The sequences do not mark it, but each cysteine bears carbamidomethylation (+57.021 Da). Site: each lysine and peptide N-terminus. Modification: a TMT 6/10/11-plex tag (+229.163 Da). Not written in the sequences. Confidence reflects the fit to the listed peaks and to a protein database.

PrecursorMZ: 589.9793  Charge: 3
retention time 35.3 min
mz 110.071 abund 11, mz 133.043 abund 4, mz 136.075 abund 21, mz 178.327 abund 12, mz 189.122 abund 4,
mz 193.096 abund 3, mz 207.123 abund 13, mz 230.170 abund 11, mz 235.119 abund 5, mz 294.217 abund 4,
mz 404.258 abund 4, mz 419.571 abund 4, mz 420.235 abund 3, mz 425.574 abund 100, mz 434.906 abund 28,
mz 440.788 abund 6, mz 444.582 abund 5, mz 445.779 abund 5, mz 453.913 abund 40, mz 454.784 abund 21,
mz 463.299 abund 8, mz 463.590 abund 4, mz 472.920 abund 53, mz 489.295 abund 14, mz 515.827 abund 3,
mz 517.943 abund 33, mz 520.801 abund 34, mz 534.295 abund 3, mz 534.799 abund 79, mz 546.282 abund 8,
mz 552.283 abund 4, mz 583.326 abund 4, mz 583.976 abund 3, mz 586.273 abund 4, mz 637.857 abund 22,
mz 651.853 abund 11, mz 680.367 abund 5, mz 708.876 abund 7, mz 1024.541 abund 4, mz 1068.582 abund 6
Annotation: 189.122: y2; 294.217: b1^2+; 404.258: b3^2+; 454.784: b4^2+; 1068.582: b5; 534.799: b5^2+; 583.326: b6^2+; 651.853: b7^2+; 680.367: b8^2+; 708.876: b9^2+; 445.779: b4-H2O^2+; 583.976: prec-H2O^3+; 110.071: imm. H; 133.043: imm. C(cam); 136.075: imm. Y; 230.170: intact tag
Candidate peptides:
1. KYGTCPHGGYGL: confident
Modified residues: only the fixed ones | Calculated mass: 1766.9180 Da | Share of listed intensity explained: 32% | Bonds covered: 9 of 11 | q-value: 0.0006 | Protein: Asparagine--tRNA ligase, cytoplasmic (NARS1, O43776) | Residues: 507-518 | Species: Homo sapiens | Termini: one end was not made by the enzyme | Residues the ladder does not order: Y2-G3, G11-L12

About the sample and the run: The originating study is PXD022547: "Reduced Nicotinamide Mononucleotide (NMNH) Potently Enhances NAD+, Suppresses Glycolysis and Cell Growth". Taxonomy: Homo sapiens. The sample: material: cultured cells. The peptides come from proteins digested with trypsin. Mass spectrometer Orbitrap Fusion Lumos, fragmentation HCD.